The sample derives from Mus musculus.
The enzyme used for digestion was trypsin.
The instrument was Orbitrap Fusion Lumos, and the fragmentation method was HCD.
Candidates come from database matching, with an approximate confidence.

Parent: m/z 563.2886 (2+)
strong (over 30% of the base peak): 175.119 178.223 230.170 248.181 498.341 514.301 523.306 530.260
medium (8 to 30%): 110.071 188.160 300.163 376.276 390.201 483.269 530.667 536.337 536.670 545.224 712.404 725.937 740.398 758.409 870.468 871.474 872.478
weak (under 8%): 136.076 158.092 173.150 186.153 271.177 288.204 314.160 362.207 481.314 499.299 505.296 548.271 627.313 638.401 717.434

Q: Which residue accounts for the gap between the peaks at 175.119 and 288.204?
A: Observed difference: 113.085. Matching residue: leucine or isoleucine (L/I). Residue mass: 113.084.

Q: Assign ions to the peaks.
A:
175.119: y1
288.204: y2
498.341: y4
390.201: b1
158.092: y1-NH3
271.177: y2-NH3
481.314: y4-NH3
638.401: y6-H3PO4
530.260: b3-H3PO4
627.313: b4-H3PO4
740.398: b5-H3PO4
362.207: a1
514.301: precursor-H3PO4++
230.170: whole tag

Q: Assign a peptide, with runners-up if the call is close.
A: [TMT6plex]-C[Carbamidomethyl]AS[Phospho]PLLR
Conf.: high
Next best: none close

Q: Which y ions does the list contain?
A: y1, y2 and y4.

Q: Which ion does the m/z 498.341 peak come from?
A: The peak at m/z 498.341 is assigned to y4, which represents the last 4 residues (PLLR), charge 1+.

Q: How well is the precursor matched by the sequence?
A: The error is +0.9 ppm relative to the theoretical m/z of 563.2881.

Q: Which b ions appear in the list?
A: b1.